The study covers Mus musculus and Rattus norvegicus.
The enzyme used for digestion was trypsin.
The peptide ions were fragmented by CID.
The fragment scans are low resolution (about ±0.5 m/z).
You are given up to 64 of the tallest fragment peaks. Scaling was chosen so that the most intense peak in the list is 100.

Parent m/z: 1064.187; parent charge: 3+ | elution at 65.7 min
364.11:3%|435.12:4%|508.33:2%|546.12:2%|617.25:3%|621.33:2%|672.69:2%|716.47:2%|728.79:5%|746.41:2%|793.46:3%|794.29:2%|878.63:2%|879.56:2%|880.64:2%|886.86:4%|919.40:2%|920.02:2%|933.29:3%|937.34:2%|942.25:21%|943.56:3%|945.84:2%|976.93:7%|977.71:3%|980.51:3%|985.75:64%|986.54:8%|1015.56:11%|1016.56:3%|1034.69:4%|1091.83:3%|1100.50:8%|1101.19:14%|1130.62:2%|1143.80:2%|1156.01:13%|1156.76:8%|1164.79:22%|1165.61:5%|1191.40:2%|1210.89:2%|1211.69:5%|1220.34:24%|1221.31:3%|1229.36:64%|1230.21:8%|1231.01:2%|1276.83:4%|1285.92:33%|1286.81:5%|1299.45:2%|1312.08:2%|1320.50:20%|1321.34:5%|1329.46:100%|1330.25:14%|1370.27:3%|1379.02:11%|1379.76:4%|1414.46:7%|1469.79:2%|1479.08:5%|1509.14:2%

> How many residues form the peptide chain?
The peptide has 29 residues.

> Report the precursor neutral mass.
3189.539 Da. Working: subtract the proton mass 1.00728 from the m/z, then multiply by 3.

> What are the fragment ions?
* 1015.56 = y9
* 793.46 = y14(2+)
* 942.25 = y17(2+)
* 985.75 = y18(2+)
* 1100.50 = y20(2+)
* 1164.79 = y21(2+)
* 1229.36 = y22(2+)
* 1285.92 = y23(2+)
* 1329.46 = y24(2+)
* 1379.02 = y25(2+)
* 1414.46 = y26(2+)
* 1479.08 = y27(2+)
* 364.11 = b3
* 435.12 = b4
* 621.33 = b6
* 1220.34 = y22-18(2+)
* 1276.83 = y23-18(2+)
* 1469.79 = y27-18(2+)
* 1156.01 = y21-18(2+) or y21-17(2+)
* 1320.50 = y24-18(2+) or y24-17(2+)
* 1016.56 = y9+i

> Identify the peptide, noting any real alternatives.
AYEAVSIEQDDSPSLELGRDHSFIATIAR
P(correct): 99%

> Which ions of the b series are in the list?
b3, b4 and b6.